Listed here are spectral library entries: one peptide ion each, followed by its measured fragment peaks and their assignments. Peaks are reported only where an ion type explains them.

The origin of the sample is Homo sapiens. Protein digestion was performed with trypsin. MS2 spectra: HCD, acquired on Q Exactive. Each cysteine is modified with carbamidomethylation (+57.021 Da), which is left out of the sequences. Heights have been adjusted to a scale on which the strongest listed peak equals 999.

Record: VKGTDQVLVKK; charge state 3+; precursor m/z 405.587
(101.071 49) imm. Q
(129.102 999) y(1)-H2O+
(130.086 98) y(1)-NH3+
(147.113 154) y(1)+
(228.170 102) b(2)+
(244.184 35) y(4)++
(257.197 49) a(3)+
(275.207 199) y(2)+
(315.165 42) b(6)++
(349.233 30) y(6)-NH3++
(374.276 128) y(3)+
(402.163 25) internal-GTDQ
(402.199 42) internal-KGTD
(485.290 23) y(9)-H2O++
(487.359 268) y(4)+
(494.295 80) y(9)++
(501.269 67) b(5)+
(549.829 28) y(10)-NH3++
(558.342 87) y(10)++
(586.427 82) y(5)+
(611.315 25) b(6)-H2O+
(612.298 31) b(6)-NH3+
(629.324 126) b(6)+
(697.458 48) y(6)-NH3+
(714.482 26) y(6)+
(728.393 39) b(7)+
(829.512 47) y(7)+
(841.474 35) b(8)+
(987.575 22) y(9)+
Certainty: confident, 99%